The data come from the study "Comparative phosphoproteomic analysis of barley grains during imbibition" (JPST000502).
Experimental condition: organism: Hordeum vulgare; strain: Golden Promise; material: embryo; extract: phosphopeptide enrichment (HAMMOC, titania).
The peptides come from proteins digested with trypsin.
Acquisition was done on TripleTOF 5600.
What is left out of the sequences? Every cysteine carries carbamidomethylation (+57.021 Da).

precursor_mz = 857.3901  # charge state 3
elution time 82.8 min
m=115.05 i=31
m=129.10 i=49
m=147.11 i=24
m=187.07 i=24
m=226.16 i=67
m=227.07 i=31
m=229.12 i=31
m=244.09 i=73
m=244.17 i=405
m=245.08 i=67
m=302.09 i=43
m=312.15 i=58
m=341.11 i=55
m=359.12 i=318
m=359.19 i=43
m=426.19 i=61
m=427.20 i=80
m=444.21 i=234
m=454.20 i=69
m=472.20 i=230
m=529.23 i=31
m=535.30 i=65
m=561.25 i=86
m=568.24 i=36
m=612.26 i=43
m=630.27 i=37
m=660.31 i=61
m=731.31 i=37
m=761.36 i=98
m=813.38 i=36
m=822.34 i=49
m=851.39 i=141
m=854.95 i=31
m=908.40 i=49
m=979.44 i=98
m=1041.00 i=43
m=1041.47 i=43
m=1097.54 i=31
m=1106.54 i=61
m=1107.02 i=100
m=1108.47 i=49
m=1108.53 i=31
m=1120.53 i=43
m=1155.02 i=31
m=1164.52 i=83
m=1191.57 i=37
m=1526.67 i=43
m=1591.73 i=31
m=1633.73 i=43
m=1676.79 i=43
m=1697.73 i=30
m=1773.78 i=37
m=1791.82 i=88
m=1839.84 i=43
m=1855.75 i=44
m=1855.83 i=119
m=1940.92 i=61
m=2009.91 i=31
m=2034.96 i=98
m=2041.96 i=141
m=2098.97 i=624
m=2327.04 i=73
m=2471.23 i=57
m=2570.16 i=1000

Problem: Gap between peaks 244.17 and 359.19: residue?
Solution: That is a gap of 115.02, so it matches aspartate (D) (residue mass 115.03).

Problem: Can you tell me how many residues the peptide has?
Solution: Peptide length = 24 residues.

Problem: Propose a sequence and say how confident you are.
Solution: GGEDIGTTDVVRDFEAM(ox)TVSDDPK
Confidence: 0.99

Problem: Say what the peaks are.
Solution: 115.05 -> b2, 129.10 -> y1-H2O, 147.11 -> y1, 187.07 -> int. GE, 226.16 -> y2-H2O, 229.12 -> int. DI, 244.09 -> b3, 244.17 -> y2, 245.08 -> int. ED, 341.11 -> b4-H2O, 359.12 -> b4, 359.19 -> y3, 444.21 -> a5, 472.20 -> b5, 529.23 -> b6, 561.25 -> y5, 612.26 -> b7-H2O, 630.27 -> b7, 660.31 -> y6, 731.31 -> b8, 761.36 -> y7, 813.38 -> y14++, 851.39 -> precursor-H2O+++, 908.40 -> y8, 979.44 -> y9, 1041.00 -> y19-H2O++, 1041.47 -> y19-NH3++, 1097.54 -> y20-H2O++, 1106.54 -> y20++, 1108.47 -> y10, 1155.02 -> b22-H2O++, 1526.67 -> y13, 1591.73 -> b15, 1791.82 -> b17-H2O, 1839.84 -> y16, 1940.92 -> y17, 2009.91 -> b19, 2034.96 -> y19-CH4SO, 2041.96 -> y18, 2098.97 -> y19, 2327.04 -> b22, 2570.16 -> precursor

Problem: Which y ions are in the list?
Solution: y1, y2, y3, y5, y6, y7, y8, y9, y10, y13, y14, y16, y17, y18, y19 and y20.